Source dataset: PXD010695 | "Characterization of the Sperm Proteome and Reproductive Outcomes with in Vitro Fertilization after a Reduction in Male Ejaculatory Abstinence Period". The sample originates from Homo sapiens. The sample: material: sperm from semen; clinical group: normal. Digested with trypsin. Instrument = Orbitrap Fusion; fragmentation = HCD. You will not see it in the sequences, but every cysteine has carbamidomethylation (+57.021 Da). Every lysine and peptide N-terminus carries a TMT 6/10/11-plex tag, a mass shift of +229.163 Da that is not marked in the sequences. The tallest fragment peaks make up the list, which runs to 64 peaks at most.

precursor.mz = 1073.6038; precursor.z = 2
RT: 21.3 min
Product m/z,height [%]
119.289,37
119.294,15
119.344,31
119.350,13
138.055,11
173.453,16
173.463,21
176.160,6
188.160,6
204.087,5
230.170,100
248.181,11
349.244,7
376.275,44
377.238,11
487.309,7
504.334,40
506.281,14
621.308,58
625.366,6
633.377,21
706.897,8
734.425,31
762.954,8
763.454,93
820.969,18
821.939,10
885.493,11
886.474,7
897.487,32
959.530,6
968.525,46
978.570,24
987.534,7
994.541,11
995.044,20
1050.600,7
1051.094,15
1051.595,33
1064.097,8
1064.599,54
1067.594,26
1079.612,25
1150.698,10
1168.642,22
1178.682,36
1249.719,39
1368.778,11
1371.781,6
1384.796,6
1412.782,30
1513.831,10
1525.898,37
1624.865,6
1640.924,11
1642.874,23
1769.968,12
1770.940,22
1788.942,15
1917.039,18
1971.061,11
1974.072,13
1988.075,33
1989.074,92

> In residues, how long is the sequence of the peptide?
Residue count: 12.

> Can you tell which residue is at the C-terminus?
That is lysine (K).

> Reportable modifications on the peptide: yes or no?
No, none.

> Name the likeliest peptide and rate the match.
FEDKTVAYTEQK (confident, 99%)

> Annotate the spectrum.
376.28 -> y1, 504.33 -> y2, 633.38 -> y3, 734.43 -> y4, 897.49 -> y5, 968.53 -> y6, 1067.59 -> y7, 1168.64 -> y8, 1525.90 -> y9, 763.45 -> y9(2+), 1640.92 -> y10, 820.97 -> y10(2+), 1769.97 -> y11, 885.49 -> y11(2+), 377.24 -> b1, 506.28 -> b2, 621.31 -> b3, 978.57 -> b4, 1079.61 -> b5, 1178.68 -> b6, 1249.72 -> b7, 625.37 -> b7(2+), 1412.78 -> b8, 706.90 -> b8(2+), 1513.83 -> b9, 1642.87 -> b10, 821.94 -> b10(2+), 1770.94 -> b11, 487.31 -> y2-NH3, 1624.87 -> b10-H2O, 349.24 -> a1, 1384.80 -> a8, 1064.60 -> parent-H2O(2+), 230.17 -> cleaved tag

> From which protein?
Protein disulfide-isomerase A3 (PDIA3, P30101), residues 215 to 226.

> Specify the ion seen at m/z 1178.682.
For m/z 1178.682, the assignment is b6: the first 6 residues (FEDKTV), charge 1+.

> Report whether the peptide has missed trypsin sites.
The enzyme failed to cut after K4, giving a count of 1.